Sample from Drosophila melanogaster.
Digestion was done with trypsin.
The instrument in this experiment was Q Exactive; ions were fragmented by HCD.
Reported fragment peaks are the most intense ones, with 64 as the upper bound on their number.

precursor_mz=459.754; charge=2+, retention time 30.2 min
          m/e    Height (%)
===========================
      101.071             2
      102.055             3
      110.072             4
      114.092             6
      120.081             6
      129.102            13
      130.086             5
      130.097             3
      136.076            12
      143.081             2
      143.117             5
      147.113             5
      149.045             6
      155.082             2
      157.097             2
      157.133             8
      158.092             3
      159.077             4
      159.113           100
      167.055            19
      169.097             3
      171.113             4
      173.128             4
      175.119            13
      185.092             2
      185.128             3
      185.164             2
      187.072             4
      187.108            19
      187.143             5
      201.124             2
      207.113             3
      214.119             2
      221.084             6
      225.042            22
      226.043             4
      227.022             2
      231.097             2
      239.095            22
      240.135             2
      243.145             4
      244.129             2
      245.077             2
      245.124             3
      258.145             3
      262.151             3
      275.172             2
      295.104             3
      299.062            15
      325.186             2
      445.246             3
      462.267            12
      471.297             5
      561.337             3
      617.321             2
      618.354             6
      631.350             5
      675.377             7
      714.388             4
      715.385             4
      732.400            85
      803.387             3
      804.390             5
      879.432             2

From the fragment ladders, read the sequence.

The neutral mass is 917.493 Da for the 2+ precursor at m/z 459.754.

Take water plus a proton (19.018) as the start and read the y series from the C-terminus:
y1 175.119: +156.101 = R
y2 262.151: +87.032 = S
y4 462.267: +200.116 = maybe L/I + S, or T + V; order not shown
y5 561.337: +99.070 = V
y6 618.354: +57.017 = G
y7 675.377: +57.023 = G
y8 732.400: +57.023 = G
Between the last y ion and the whole peptide (MH+): 186.10 = maybe S + V; order not shown

The b series goes from the N-terminus, and its starting value is a proton (1.007):
b2 187.108: +186.101 = maybe S + V; order not shown
b3 244.129: +57.021 = G

The steps fix <gap 186.101>GGGV<gap 200.116>SR, where a mass stands for residues that they leave open.

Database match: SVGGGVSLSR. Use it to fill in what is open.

SV weighs 186.100, for the gap of 186.101.
SL weighs 200.116, for the gap of 200.116.
The whole peptide comes to 917.493 Da, against 917.493 measured.

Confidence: 99%
Ion assignments: VG-CO internal 129.102 | VG internal 157.097 | y1-NH3 158.092 | a2 159.113 | b2-H2O 169.097 | SL-CO internal 173.128 | y1 175.119 | b2 187.108 | SL internal 201.124 | VGG internal 214.119 | b3 244.129 | y2-NH3 245.124 | y2 262.151 | y4 462.267 | y5 561.337 | y6 618.354 | y7 675.377 | y8-H2O 714.388 | y8 732.400